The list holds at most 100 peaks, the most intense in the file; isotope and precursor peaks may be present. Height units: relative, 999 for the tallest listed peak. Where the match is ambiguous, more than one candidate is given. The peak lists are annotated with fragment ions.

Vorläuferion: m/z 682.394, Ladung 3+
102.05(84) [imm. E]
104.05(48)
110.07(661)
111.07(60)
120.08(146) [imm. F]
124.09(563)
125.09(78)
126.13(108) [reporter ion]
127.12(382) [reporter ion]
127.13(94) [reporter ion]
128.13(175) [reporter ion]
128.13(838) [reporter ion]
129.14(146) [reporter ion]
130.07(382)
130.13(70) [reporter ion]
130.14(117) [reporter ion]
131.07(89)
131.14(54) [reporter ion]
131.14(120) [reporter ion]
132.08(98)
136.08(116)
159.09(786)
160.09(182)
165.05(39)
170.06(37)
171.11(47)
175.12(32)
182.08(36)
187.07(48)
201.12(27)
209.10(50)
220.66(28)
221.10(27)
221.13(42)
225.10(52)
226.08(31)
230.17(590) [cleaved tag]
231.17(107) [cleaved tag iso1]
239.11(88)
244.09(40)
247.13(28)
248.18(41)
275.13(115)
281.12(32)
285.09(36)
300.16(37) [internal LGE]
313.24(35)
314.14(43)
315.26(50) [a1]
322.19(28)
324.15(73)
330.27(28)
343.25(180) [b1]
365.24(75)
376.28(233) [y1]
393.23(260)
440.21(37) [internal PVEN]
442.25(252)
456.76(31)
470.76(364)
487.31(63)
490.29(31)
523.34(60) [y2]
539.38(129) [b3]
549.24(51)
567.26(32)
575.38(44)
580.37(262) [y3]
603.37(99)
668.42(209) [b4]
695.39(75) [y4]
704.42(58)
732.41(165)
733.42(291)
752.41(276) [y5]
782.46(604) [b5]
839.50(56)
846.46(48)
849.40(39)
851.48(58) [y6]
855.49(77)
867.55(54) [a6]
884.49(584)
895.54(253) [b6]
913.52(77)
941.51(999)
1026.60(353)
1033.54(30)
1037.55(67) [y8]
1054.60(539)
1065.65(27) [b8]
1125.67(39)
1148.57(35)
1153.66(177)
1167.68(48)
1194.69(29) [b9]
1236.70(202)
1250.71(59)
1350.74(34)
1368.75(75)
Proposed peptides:
1. (tmt)-IPVENILGEVGDGFK(tmt) | 99%
Modified residues: a TMT 6/10/11-plex tag on the N-terminus and a TMT 6/10/11-plex tag on K15 | Elemental formula: C88[13C]8H155N19[15N]2O27 | Matched intensity: 38% | Cleavages seen: 13 of 14 | Source protein: Complex I assembly factor ACAD9, mitochondrial (ACAD9, Q9H845) | Location: 280-294 | Species: Homo sapiens | Measured neutral mass: 2044.160 Da | Residues the ladder does not order: P2-V3

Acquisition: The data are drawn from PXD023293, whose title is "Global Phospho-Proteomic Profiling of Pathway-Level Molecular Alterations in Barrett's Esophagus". Organism of origin: Homo sapiens. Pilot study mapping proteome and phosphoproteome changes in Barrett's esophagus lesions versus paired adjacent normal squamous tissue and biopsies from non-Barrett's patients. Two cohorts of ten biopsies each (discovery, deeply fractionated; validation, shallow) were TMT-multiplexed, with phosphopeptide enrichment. Experimental condition: material: esophageal biopsy; multiplexed: Barrett's esophagus, paired adjacent normal and non-Barrett's control biopsies. The peptides come from proteins digested with trypsin. The instrument in this experiment was Q Exactive HF-X. The software merged each recognised isotope cluster into one peak at charge 1.